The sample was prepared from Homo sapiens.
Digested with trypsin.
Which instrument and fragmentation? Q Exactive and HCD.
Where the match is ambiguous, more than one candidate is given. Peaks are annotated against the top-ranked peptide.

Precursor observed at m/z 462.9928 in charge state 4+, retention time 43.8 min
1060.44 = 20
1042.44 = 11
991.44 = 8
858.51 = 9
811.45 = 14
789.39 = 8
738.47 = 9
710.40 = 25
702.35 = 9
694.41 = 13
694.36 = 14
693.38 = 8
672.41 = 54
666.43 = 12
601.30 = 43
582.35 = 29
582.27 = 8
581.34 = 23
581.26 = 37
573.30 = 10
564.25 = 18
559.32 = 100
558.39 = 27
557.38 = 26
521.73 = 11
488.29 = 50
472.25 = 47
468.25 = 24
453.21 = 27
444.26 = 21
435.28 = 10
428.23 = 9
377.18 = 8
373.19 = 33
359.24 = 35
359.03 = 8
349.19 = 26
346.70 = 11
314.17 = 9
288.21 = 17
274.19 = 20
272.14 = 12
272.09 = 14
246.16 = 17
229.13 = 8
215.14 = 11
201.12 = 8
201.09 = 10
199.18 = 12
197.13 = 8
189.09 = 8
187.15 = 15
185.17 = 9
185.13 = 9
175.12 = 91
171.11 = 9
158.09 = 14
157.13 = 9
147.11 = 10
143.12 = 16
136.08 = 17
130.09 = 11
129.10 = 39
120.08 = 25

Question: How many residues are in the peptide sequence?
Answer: Its length is 17 residues.

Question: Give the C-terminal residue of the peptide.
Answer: R, arginine.

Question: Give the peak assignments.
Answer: 157.13 is int IA-28 | 158.09 is y1-17 | 175.12 is y1 | 185.13 is int IA | 189.09 is int TS | 201.09 is int AE | 201.12 is int TV | 229.13 is y2-17 | 246.16 is y2 | 272.14 is b2 | 314.17 is int IAE | 359.24 is y3 | 373.19 is b3 | 444.26 is a4 | 472.25 is b4 | 488.29 is y4 | 559.32 is y5 | 573.30 is a5 | 601.30 is b5 | 672.41 is y6 | 702.35 is b6 | 789.39 is b7 | 858.51 is y8 | 991.44 is b9

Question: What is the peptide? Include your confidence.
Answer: RDTVETSSDSVIAEIAR, probability 99%

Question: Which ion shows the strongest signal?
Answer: At m/z 559.32: y5, corresponding to the last 5 residues (AEIAR), charge 1+.

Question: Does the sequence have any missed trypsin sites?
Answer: 1 skipped, after R1.